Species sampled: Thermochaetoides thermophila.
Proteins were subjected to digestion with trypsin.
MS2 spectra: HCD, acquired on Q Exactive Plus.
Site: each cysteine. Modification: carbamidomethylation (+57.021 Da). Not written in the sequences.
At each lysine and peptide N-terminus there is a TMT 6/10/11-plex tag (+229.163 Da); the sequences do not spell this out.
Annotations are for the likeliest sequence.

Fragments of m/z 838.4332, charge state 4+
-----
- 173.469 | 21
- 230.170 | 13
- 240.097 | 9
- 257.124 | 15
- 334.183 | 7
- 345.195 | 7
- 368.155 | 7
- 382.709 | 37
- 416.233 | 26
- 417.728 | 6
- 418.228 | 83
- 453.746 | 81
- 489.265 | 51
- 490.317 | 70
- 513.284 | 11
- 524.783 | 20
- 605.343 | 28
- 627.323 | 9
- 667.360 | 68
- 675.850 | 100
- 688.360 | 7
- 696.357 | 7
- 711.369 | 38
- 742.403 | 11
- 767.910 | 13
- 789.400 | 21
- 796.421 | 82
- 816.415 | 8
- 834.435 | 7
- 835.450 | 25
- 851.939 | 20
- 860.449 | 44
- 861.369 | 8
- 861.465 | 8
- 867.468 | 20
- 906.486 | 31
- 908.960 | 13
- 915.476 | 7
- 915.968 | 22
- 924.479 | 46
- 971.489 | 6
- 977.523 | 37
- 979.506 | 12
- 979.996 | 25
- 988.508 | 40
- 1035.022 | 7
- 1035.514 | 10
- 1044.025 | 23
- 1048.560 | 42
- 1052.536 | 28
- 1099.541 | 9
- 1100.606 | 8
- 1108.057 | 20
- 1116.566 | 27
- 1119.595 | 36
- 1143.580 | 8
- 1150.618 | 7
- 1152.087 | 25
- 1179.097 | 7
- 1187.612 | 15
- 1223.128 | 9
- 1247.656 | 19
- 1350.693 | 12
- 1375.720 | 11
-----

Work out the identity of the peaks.
230.17 intact tag, 257.12 int QQ, 345.20 b1, 416.23 b2, 490.32 y3, 513.28 b3, 605.34 y4, 627.32 y9++, 667.36 b5, 675.85 y10++, 711.37 y11++, 742.40 y5, 767.91 y12++, 796.42 y13++, 835.45 b7, 851.94 y14-NH3++, 860.45 y14++, 906.49 b8, 915.48 y15-H2O++, 915.97 y15-NH3++, 924.48 y15++, 977.52 b9, 979.51 y16-H2O++, 980.00 y16-NH3++, 988.51 y16++, 1044.03 y17-NH3++, 1048.56 b10, 1052.54 y17++, 1108.06 y18-NH3++, 1116.57 y18++, 1119.60 b11, 1143.58 y19-NH3++, 1152.09 y19++, 1179.10 y20-NH3++, 1187.61 y20++, 1223.13 y21++, 1247.66 b12, 1350.69 y10, 1375.72 b13

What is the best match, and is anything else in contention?
DAPPGPAAAAAQQQQQGLAPPREEHN(+0.98)GGK [very high]

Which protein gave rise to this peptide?
Calcium/calmodulin dependent protein kinase-like protein (CTHT_0016150, G0S266, Chaetomium thermophilum), residues 345 to 373.

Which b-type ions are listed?
b1, b2, b3, b5, b7, b8, b9, b10, b11, b12 and b13.